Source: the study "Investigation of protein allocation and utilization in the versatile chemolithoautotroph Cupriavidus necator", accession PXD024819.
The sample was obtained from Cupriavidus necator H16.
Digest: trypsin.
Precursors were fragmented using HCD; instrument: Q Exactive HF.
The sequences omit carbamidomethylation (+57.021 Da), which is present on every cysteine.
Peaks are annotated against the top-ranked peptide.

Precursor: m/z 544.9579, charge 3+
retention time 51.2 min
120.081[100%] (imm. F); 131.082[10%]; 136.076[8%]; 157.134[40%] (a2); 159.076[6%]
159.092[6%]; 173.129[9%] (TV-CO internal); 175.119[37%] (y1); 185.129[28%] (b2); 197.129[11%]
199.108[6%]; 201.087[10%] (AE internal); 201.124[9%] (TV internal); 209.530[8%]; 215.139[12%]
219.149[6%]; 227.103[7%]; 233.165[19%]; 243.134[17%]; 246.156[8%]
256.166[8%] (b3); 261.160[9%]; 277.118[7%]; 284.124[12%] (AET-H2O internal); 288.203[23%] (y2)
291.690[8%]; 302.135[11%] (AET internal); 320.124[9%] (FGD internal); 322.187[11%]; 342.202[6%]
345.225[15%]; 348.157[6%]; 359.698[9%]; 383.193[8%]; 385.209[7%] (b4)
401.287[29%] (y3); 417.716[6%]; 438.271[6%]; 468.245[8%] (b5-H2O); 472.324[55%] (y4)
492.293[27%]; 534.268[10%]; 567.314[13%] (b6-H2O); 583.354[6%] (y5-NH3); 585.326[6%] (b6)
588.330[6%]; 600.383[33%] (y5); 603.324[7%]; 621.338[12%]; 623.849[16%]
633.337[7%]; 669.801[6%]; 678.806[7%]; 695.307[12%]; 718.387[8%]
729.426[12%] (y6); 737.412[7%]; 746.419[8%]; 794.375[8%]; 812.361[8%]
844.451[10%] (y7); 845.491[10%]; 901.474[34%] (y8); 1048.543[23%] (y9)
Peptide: ALAETVFGDEQAIIR (prob. 0.99)
Elemental formula: C72H117N19O24 | Theoretical neutral mass: 1631.8519 Da | Cleavages seen: 12 of 14 | Protein: ATP-dependent Clp protease ATP-binding subunit (clpC2, Q0K1F3) | Position in protein: 644-658 | Taxon: Cupriavidus necator | Measured neutral mass: 1631.852 Da | Stretches of unproven order: A1-L2, T5-V6
Probably mixed in: ELHGFIHMFEDTPEFVAR, charge 4, m/z 544.51; its peaks: b2 243.134, y2 246.156, y3 345.225, y4 492.293, y5 621.338, y6 718.387